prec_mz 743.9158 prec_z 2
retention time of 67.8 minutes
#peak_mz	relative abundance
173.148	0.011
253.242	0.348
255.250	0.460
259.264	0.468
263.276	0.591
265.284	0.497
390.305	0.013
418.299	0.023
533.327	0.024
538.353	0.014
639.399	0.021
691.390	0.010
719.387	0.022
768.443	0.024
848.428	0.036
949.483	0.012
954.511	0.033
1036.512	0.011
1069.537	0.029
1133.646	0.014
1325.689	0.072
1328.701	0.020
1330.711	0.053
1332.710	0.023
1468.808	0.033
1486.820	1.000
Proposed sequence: (+304.21)-LDGEETSK(+304.21) [good]
Calculated mass: 1485.8172 Da
Intensity explained: 33%
Cleavages seen: 6 of 7
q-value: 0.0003
Assignments:
  390.305 a1
  418.299 b1
  533.327 b2
  538.353 y2
  639.399 y3
  719.387 b4
  768.443 y4
  848.428 b5
  949.483 b6
  954.511 y6
  1036.512 b7
  1069.537 y7
  1486.820 prec

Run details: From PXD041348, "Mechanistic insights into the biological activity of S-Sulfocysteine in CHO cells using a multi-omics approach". Biological source: Cricetulus griseus. Sample conditions: run type: fraction series; strain: CHO-K1 GS; material: cells; extract: tryptic peptides, high pH reversed-phase fraction; fraction: fraction 1. The digestion used trypsin. Instrument = timsTOF Pro.